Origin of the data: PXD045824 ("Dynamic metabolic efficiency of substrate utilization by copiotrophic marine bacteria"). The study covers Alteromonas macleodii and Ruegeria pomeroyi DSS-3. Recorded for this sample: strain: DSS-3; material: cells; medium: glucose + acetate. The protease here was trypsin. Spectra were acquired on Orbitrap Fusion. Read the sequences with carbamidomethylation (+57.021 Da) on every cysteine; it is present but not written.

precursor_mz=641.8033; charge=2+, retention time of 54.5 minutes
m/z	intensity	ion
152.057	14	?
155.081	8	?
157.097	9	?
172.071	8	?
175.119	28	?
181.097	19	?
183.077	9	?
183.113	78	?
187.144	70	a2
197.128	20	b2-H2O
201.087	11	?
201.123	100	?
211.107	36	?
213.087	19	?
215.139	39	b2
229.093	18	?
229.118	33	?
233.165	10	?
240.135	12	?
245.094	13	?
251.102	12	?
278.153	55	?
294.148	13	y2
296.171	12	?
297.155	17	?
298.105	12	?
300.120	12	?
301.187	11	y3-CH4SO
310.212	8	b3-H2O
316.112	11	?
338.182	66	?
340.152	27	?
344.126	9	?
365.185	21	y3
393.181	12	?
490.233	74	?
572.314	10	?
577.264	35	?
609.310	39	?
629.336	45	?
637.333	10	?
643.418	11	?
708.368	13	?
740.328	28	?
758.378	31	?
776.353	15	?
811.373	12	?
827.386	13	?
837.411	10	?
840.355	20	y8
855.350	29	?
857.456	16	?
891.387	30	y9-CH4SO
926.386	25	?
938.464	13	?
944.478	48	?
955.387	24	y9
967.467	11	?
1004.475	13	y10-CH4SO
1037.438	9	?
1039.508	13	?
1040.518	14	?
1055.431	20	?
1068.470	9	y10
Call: LTIDGDM(+15.99)GVAM(+15.99)K, probable
Mods: oxidation on M7 and oxidation on M11
Chemical formula: C52H91N13O20S2
Monoisotopic mass: 1281.5945 Da
Mass error: -1.9 ppm
Bond coverage: 5 of 11
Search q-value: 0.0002
From protein: Sterol carrier family protein (SPO1415, Q5LTJ9)
Residues: 79-90
Species: Ruegeria pomeroyi
Order taken from the database: L1-T2, G5-V9, M11-K12
Apparently also in the isolation window: EVEADYSPDMK/2 at m/z 642.28, with b2 = 229.118 | y2 = 278.153 | y3 = 393.181 | y4 = 490.233 | y5 = 577.264 | y6 = 740.328 | y7 = 855.350 | y8 = 926.386 | y9 = 1055.431